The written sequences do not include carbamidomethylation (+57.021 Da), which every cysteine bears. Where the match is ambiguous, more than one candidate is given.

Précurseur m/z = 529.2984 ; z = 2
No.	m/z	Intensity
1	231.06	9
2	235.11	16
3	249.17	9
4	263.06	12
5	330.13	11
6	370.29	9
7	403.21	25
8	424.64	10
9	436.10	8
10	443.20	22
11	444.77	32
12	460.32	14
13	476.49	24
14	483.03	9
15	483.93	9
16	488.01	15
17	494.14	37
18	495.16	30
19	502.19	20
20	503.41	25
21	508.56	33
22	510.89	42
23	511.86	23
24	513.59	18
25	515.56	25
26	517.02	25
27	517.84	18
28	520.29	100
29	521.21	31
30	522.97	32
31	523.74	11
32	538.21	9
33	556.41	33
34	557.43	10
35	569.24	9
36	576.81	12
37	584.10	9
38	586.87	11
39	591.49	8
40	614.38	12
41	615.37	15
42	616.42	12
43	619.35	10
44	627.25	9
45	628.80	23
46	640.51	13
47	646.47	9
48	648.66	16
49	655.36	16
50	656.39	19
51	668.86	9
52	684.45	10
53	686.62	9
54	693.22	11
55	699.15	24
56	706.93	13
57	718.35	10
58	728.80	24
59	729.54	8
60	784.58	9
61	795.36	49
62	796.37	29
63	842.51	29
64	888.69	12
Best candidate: DDVLIVEVR [0.99]
Modifications: none; Formula: C46H80N12O16; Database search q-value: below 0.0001; Protein match: XRE family transcriptional regulator (B2M23_19735, A0AAC9W501); Order not fixed by the main ion series: E7-R9
Labelled peaks: 231.06 b2+; 330.13 b3+; 403.21 y3+; 443.20 b4+; 502.19 y4+; 520.29 parent-H2O++; 538.21 b5-H2O+; 556.41 b5+; 557.43 b5+ iso1; 615.37 y5+; 655.36 b6+

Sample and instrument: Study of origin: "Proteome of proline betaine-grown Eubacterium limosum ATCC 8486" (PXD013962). Biological source: Eubacterium limosum. Recorded for this sample: strain: ATCC 8486; material: cells; medium: defined medium with 50 mM proline betaine; treatment: growth substrate proline betaine. The enzyme used for digestion was trypsin. Spectrometer: Orbitrap Fusion. Fragments were measured at unit resolution, so match them within 0.5 m/z.